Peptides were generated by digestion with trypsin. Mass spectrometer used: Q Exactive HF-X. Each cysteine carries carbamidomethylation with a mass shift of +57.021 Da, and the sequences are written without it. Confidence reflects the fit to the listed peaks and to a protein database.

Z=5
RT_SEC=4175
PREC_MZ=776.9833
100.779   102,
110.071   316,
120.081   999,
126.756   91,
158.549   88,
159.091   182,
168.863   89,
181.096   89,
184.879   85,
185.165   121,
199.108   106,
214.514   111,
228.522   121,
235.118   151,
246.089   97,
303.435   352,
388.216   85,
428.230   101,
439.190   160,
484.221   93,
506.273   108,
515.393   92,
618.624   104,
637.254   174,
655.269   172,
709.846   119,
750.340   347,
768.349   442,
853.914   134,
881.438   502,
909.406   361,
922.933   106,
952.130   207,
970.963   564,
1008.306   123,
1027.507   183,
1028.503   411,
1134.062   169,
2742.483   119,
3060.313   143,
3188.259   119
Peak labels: 909.406: y8, 853.914: y15++, 1027.507: y18++, 1134.062: y20++, 439.190: b4, 655.269: b6, 768.349: b7, 881.438: b8, 1028.503: b9, 637.254: b6-H2O, 750.340: b7-H2O, 181.096: int(PT-H2O), 199.108: int(PT), 235.118: int(PH), 246.089: int(MN), 506.273: int(PHLSA), 110.071: imm. H, 120.081: imm. F, 159.091: imm. W
Putative peptide: DSHVDTILFPTAWMNVLPHLSAIEFHSAWAMGMR (0.90)
Mods: none
Backbone bonds with an ion: 9 of 33
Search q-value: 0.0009
Observed mass: 3879.880 Da
Stretches of unproven order: D1-V4, D5-T6, P10-M14, N15-V16, L17-H19, L20-H26, S27-R34